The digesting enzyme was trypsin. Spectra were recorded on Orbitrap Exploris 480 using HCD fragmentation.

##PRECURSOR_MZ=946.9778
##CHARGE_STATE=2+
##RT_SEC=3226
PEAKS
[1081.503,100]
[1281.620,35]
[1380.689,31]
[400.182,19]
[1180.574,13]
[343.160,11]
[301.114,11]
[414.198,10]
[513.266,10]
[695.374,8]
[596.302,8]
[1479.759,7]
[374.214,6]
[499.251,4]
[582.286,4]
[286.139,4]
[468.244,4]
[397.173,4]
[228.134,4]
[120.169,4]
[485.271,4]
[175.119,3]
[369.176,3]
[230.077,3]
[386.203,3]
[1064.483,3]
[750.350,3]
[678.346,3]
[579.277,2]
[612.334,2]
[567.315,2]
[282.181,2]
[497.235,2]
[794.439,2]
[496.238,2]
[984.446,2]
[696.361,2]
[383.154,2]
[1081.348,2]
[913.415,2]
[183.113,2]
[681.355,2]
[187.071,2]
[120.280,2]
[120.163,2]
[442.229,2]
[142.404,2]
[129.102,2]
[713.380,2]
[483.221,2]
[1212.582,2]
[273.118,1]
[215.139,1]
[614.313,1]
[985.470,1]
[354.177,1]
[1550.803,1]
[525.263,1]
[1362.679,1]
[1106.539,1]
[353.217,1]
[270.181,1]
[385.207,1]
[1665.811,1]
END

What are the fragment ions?
y1 +R at 175.119, y3 +AQ at 374.214, y6 +FND at 750.350, y7 +Y at 913.415, y8 +A at 984.446, y9 +P at 1081.503, y10 +V at 1180.574, y11 +T at 1281.620, y12 +V at 1380.689, y13 +V at 1479.759, y14 +A at 1550.803, y15 +D at 1665.811, b2 +IN at 228.134, b3 +D at 343.160, b4 +A at 414.198, b5 +V at 513.266, b6 +V at 612.334, b7 +T at 713.380, y9-17 at 1064.483, y12-18 at 1362.679, b4-17 at 397.173, b5-17 at 496.238, b7-18 at 695.374, b7-17 at 696.361, b8-18 at 794.439, a4 at 386.203, a5 at 485.271, DA internal at 187.071, ND internal at 230.077, AVV internal at 270.181, DAV internal at 286.139, NDA internal at 301.114, DAVV internal at 385.207, NDAV internal at 400.182

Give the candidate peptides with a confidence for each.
{"INDAVVTVPAYFNDAQR": "almost certain, 99%"}

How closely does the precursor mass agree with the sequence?
The deviation from the calculated m/z of 946.9787 is -0.9 ppm.